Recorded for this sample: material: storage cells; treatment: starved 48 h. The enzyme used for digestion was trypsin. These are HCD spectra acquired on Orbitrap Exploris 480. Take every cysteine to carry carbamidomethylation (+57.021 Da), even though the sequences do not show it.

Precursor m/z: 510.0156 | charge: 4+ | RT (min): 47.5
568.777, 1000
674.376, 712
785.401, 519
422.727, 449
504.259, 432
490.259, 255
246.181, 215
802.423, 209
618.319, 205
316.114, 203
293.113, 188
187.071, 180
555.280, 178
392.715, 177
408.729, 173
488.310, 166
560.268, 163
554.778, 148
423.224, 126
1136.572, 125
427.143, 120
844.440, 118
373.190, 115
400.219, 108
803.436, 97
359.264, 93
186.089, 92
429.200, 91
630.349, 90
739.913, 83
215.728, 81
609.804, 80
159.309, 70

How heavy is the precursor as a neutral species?
2036.033 Da, i.e. (m/z − 1.00728) × 4.

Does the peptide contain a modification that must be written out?
Nope.

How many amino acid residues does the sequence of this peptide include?
Residues: 17.

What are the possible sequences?
NKHIHDVYEVQGEELVK (confidence 0.99)

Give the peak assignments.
{"y2": 246.18, "y3": 359.26, "y4": 488.31, "y6": 674.38, "y7": 802.42, "b5": 630.35, "b6 2+": 373.19, "b7": 844.44, "b7 2+": 422.73, "b8 2+": 504.26, "b9 2+": 568.78, "b10 2+": 618.32, "b14 3+": 560.27, "y7-NH3": 785.40, "y7-H2O 2+": 392.72, "b10-NH3 2+": 609.80, "internal QG": 186.09, "internal GE": 187.07, "internal YE": 293.11, "internal GEE": 316.11, "internal GEEL": 429.20}

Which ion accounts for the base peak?
The ion at m/z 568.777 is b9 2+, corresponding to the first 9 residues (NKHIHDVYE), charge 2+.

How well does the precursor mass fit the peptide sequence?
The error is +0.3 ppm relative to the theoretical m/z of 510.0155.

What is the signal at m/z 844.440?
Assignment for m/z 844.440: b7, i.e. the first 7 residues (NKHIHDV), charge 1+.

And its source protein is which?
Uncharacterized protein (BV898_16258, A0A9X6NCX1, Hypsibius exemplaris), residues 131 to 147.